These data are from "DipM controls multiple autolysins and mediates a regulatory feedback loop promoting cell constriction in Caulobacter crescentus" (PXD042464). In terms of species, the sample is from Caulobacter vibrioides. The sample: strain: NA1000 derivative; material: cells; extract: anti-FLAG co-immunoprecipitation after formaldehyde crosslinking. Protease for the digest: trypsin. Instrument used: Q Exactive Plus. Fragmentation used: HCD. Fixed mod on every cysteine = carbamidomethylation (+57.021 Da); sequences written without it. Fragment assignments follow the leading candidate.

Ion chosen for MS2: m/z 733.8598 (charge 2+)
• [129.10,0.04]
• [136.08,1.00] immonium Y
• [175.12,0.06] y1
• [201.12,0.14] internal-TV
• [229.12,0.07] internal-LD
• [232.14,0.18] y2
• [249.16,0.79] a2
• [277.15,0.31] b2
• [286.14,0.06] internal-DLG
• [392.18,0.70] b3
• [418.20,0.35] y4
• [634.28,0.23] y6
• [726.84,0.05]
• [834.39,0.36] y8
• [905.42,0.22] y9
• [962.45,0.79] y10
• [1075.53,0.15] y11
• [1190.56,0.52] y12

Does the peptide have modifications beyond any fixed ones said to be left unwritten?
No, there is none to report.

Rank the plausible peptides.
YLDLGATVTDGEGR, 99%

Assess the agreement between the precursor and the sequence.
The computed m/z is 733.8597; the error is therefore +0.1 ppm.

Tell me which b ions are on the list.
b2 and b3.

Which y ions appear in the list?
y1, y2, y4, y6, y8, y9, y10, y11 and y12.